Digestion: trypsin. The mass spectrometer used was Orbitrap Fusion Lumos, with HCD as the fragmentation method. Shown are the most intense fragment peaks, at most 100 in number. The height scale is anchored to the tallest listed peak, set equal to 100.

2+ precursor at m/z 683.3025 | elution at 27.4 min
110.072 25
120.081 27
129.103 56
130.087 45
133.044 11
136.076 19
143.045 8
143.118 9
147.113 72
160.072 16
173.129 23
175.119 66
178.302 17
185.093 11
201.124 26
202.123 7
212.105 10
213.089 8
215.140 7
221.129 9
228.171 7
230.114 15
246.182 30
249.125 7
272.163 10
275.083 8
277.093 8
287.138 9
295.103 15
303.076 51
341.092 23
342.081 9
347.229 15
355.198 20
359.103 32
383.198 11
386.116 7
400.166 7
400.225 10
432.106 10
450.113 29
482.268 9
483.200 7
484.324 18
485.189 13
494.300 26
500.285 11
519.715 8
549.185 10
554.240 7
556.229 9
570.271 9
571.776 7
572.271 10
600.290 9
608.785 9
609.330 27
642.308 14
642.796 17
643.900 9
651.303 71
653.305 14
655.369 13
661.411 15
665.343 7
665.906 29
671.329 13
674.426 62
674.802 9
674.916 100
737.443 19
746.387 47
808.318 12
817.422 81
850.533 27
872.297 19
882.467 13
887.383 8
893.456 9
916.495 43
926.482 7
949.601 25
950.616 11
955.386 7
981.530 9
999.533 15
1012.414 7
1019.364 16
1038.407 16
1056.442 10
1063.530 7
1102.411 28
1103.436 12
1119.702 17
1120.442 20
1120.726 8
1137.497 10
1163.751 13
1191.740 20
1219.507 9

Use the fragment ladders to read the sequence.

The precursor at m/z 683.3025 with charge 2+ has a neutral mass of 1364.590 Da.

The y ladder begins at 19.018 (water plus a proton) and is read from the C-terminus:
y1 147.113: +128.095 = K
y2 246.182: +99.069 = V
y3 347.229: +101.047 = T
y4 494.300: +147.071 = F
y5 609.330: +115.030 = D
y6 746.387: +137.057 = H
y7 817.422: +71.035 = A
y8 916.495: +99.073 = V
y9 1063.530: +147.035 = M(+15.99)
MH+ minus the last y ion: 302.07 = a gap, left open

b series read N-terminus first; origin at a proton (1.007):
b1 143.045: +142.038 = N with the terminal +27.99
b2 303.076: +160.031 = C(+57.02)
b3 450.113: +147.037 = M(+15.99)
b4 549.185: +99.072 = V
b? 872.297: +323.112 = tentatively C(+57.02) + Y, order unknown
b? 1019.364: +147.067 = F
Beyond the last b ion, up to the whole peptide (MH+, less water): 328.22 = a gap, left open

Spectrum assigned to (+27.99)-NC(+57.02)M(+15.99)VAHDFTVK (calc. 1364.585 Da).

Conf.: high
What each peak is: {"immonium H": 110.072, "immonium F": 120.081, "y_1-H2O": 129.103, "y_1-NH3": 130.087, "immonium C(cam)": 133.044, "b_1": 143.045, "y_1": 147.113, "y_2-H2O": 228.171, "y_2": 246.182, "a_2": 275.083, "b_2": 303.076, "y_3": 347.229, "b_3-CH4SO": 386.116, "b_3-H2O": 432.106, "b_3": 450.113, "y_4": 494.300, "b_4": 549.185, "y_5": 609.330, "precursor-CH4SO^2": 651.303, "y_6": 746.387, "y_7": 817.422, "b_7": 872.297, "y_8": 916.495, "y_9-CH4SO": 999.533, "b_8": 1019.364, "y_9": 1063.530, "b_9-H2O": 1102.411, "b_10": 1219.507}